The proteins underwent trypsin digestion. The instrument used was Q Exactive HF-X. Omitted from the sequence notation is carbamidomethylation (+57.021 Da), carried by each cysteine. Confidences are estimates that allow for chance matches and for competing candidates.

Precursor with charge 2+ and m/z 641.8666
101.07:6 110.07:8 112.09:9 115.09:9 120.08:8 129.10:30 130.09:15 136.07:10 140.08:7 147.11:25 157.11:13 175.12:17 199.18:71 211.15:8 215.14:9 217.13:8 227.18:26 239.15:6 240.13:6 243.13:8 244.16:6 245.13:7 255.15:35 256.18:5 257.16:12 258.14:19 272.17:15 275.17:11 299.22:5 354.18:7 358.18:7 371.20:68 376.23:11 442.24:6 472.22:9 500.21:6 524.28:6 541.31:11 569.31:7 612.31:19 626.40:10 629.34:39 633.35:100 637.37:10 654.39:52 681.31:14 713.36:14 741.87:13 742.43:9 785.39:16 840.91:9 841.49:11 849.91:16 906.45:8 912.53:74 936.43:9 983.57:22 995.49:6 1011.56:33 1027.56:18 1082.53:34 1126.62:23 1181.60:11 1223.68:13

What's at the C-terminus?
R = arginine.

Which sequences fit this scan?
- RVDAVIPPYPR [confident, 99%]

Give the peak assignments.
immonium R-17 = 112.09 | immonium Y = 136.07 | y1-18 = 157.11 | y1 = 175.12 | b2-17 = 239.15 | y2-17 = 255.15 | b2 = 256.18 | y2 = 272.17 | b3-17 = 354.18 | internal PPY = 358.18 | b3 = 371.20 | b7^2+ = 376.23 | b4 = 442.24 | b5-17 = 524.28 | b5 = 541.31 | y5-17 = 612.31 | a6 = 626.40 | y5 = 629.34 | precursor-17^2+ = 633.35 | b6-17 = 637.37 | b6 = 654.39 | y7 = 841.49 | y8 = 912.53 | a9 = 983.57 | b9 = 1011.56 | y9 = 1027.56 | y10 = 1126.62